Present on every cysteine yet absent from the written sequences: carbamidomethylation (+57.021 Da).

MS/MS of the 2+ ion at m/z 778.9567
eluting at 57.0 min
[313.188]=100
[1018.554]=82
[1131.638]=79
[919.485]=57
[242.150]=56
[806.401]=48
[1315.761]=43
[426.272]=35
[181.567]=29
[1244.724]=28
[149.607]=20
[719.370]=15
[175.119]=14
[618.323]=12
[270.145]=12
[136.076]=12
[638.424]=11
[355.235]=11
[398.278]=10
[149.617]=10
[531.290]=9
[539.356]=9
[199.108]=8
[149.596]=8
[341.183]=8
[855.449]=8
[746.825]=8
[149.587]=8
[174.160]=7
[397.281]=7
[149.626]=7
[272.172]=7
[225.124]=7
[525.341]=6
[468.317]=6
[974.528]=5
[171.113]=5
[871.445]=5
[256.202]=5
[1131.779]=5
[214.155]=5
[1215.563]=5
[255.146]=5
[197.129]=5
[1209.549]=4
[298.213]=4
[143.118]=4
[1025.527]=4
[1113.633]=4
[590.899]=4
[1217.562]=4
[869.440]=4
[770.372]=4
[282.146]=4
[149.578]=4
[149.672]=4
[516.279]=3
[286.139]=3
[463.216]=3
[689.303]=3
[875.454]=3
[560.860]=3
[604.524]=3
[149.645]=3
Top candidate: AK(+42.01)AIIVLSTSGTTPR
Certainty: 0.98
Modifications: acetylation on K2
Theoretical neutral mass: 1555.8934 Da
Precursor mass error: +3.5 ppm
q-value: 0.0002
Organism: Saccharomyces cerevisiae
Measured neutral mass: 1555.899 Da
Order not fixed by the main ion series: A1-K2, G11-T13
Marked peaks:
ion	m/z
immonium K(ac)	143.118
internal-TP-CO	171.113
y1	175.119
internal-TP	199.108
a2	214.155
b2-NH3	225.124
b2	242.150
y2-NH3	255.146
y2	272.172
internal-AII	298.213
b3	313.188
internal-K(+42.01)AI	355.235
internal-AIIV	397.281
a4	398.278
b4	426.272
internal-K(+42.01)AII	468.317
y5	531.290
b5	539.356
y6	618.323
b6	638.424
y7	719.370
y8	806.401
y9	919.485
y10	1018.554
y11-H2O	1113.633
y11	1131.638
y12	1244.724
y13	1315.761

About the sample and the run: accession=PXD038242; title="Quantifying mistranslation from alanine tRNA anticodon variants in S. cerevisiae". Origin (species): Saccharomyces cerevisiae. Recorded for this sample: material: cells; medium: medium lacking leucine and uracil. Proteolysis was carried out with trypsin. Instrument used: Orbitrap Eclipse. Fragmentation used: HCD.